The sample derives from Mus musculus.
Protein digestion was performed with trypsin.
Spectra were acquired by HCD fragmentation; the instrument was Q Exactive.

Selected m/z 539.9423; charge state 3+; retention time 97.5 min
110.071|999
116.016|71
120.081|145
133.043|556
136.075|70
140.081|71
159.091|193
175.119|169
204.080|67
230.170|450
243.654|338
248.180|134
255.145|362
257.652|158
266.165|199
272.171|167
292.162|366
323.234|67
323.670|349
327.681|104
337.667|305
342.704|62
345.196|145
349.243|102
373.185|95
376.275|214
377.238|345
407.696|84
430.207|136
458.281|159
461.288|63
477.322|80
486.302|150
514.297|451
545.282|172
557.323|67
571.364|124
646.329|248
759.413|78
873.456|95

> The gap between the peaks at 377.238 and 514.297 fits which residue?
gap=137.059; residue=histidine (H); residue mass=137.059

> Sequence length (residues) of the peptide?
11 amino acid residues.

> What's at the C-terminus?
Arginine (R).

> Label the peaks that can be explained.
y1 +R: 175.119
y2 +P: 272.171
y4 +SW: 545.282
y5 +T: 646.329
y5 2+: 323.670
y6 +L: 759.413
y7 +N: 873.456
b1 +(+229.16)-F: 377.238
b2 +H: 514.297
b2 2+: 257.652
b3 2+ +C(+57.02): 337.667
b4 2+ +A: 373.185
b5 2+ +N: 430.207
y2-NH3: 255.145
a1: 349.243
a2: 486.302
immonium H: 110.071
immonium F: 120.081
immonium C(cam): 133.043
immonium W: 159.091
tag ion: 230.170

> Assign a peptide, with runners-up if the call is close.
(+229.16)-FHC(+57.02)ANLTSWPR - firm, 99%

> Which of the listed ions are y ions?
y1, y2, y4, y5, y6 and y7.

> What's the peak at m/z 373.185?
The peak at m/z 373.185 is assigned to b4 2+, which represents the first 4 residues (FHCA), charge 2+.